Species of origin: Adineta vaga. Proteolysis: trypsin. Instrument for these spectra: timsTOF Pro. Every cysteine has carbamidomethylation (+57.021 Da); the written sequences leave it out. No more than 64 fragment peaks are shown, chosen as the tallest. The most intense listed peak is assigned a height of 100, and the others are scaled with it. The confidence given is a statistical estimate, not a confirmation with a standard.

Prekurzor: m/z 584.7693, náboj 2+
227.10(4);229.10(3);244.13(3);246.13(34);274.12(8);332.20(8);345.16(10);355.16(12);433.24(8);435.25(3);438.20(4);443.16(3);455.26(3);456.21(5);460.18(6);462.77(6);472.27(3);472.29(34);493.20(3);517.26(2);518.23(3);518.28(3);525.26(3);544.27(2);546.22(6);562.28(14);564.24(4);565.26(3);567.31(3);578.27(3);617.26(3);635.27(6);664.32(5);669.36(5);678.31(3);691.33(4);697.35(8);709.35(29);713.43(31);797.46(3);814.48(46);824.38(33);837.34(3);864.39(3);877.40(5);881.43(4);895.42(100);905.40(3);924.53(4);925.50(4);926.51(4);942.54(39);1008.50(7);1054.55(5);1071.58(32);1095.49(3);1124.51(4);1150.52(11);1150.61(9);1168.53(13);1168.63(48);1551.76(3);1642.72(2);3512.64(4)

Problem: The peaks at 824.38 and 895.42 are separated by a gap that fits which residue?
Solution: Taking the difference yields 71.04, in agreement with alanine (A), residue mass 71.04.

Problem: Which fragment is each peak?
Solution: 332.20 (y3 +ANK) | 433.24 (y4 +T) | 562.28 (y5 +E) | 709.35 (y6 +F) | 824.38 (y7 +D) | 895.42 (y8 +A) | 1008.50 (y9 +L) | 274.12 (b2 +CL) | 345.16 (b3 +A) | 460.18 (b4 +D) | 837.34 (b7 +FET) | 244.13 (y2-NH3) | 544.27 (y5-H2O) | 877.40 (y8-H2O) | 246.13 (a2) | 1168.53 (precursor)

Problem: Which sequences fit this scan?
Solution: CLADFETANK (0.99)

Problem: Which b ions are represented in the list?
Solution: b2, b3, b4 and b7.